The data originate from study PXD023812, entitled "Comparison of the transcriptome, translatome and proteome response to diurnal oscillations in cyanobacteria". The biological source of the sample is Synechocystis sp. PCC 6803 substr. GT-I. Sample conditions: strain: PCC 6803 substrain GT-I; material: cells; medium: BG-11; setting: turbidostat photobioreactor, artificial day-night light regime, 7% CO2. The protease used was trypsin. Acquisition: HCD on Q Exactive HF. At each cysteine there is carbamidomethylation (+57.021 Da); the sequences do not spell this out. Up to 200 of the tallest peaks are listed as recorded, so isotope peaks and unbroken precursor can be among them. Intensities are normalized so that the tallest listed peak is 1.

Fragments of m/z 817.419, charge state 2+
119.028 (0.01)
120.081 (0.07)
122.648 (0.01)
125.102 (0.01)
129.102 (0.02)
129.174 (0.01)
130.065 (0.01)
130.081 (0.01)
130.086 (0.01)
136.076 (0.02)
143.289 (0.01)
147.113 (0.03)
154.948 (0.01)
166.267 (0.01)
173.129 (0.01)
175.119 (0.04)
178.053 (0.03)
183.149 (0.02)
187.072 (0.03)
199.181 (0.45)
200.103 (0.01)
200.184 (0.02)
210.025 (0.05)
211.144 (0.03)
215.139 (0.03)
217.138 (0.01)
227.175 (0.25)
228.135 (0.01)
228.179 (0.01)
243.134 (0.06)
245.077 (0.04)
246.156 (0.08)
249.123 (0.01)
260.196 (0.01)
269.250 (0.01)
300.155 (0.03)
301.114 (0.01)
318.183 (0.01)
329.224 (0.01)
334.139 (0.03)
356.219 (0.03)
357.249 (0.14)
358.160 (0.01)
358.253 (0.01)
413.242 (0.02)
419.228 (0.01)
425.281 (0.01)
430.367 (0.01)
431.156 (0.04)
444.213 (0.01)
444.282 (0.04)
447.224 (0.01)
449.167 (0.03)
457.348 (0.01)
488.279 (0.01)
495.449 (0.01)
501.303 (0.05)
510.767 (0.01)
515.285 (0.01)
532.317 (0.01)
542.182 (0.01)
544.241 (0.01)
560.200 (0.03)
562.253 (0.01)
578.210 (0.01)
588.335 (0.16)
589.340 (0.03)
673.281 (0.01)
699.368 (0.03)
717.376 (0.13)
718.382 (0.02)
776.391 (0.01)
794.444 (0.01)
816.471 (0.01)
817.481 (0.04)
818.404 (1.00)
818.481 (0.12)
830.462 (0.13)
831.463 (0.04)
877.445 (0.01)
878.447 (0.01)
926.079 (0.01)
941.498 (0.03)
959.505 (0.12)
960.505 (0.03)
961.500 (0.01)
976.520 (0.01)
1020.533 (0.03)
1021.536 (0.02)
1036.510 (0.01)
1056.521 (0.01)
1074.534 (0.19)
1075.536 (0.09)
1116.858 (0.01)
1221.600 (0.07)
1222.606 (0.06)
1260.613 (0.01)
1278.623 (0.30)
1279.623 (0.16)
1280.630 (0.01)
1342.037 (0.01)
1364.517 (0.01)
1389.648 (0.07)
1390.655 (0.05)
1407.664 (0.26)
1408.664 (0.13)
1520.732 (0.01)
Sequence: LLEGFDELESGSPLK
Match probability: 0.99
Modified residues: none
Theoretical neutral mass: 1632.8247 Da
Matched intensity: 66%
Bonds covered: 13 of 14
From protein: Sll1882 protein (sll1882, P74123)
Neutral mass: 1632.823 Da
Ions assigned: {"199.181": "a2", "1278.623": "y12", "1407.664": "y13", "227.175": "b2", "1074.534": "y10", "1279.623": "y12 isotope", "588.335": "y6", "357.249": "y3", "830.462": "y8", "1408.664": "y13 isotope", "717.376": "y7", "959.505": "y9", "1075.536": "y10 isotope", "1389.648": "y13-H2O", "120.081": "immonium F", "1221.600": "y11", "243.134": "int(LE)", "1222.606": "y11 isotope", "1390.655": "y13-H2O isotope", "501.303": "y5", "831.463": "y8 isotope", "444.282": "y4", "245.077": "int(DE)", "589.340": "y6 isotope", "960.505": "y9 isotope", "334.139": "int(EGF)", "215.139": "int(LE-CO)", "187.072": "int(EG)", "147.113": "y1", "300.155": "int(LEG)", "449.167": "int(EGFD)", "211.144": "int(PL)", "699.368": "y7-H2O", "356.219": "b3", "941.498": "y9-H2O", "183.149": "int(PL-CO)", "129.102": "y1-H2O", "718.382": "y7 isotope", "200.184": "a2 isotope", "413.242": "b4", "358.160": "int(DEL)", "1280.630": "y12 2nd isotope", "447.224": "int(LEGF)", "358.253": "y3 isotope", "228.179": "b2 isotope", "1260.613": "y12-H2O", "1056.521": "y10-H2O", "130.086": "y1-NH3", "961.500": "y9 2nd isotope", "260.196": "y2"}